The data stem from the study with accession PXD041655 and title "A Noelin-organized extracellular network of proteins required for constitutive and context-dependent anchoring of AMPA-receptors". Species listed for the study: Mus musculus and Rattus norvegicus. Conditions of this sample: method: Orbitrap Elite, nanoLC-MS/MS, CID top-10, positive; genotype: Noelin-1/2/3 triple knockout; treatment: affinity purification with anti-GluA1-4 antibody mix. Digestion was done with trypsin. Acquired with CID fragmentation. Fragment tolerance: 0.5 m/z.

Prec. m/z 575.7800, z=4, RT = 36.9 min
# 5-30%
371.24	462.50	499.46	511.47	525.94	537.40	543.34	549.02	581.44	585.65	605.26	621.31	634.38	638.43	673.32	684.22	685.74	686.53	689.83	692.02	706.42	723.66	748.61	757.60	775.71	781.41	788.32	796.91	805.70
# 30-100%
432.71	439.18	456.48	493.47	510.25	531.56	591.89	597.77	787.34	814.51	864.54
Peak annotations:
ion	m/z
y3	439.18
y4	510.25
b11++	585.65
b5	605.26
y5	673.32
b14++	757.60
y6	787.34
y6 isotope	788.32
b15++	814.51
Best candidate: NTQNFKPAPATNTQNYATYR
Confidence: 0.90
Close rivals: n/a
Modifications: none
Formula: C100H150N30O33
Calculated mass: 2299.0982 Da
Error: -3.2 ppm
Backbone bonds with an ion: 6 of 19
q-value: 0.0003
Measured neutral mass: 2299.091 Da
Order taken from the database: N1-F5, K6-T11, N12-Q14, T18-R20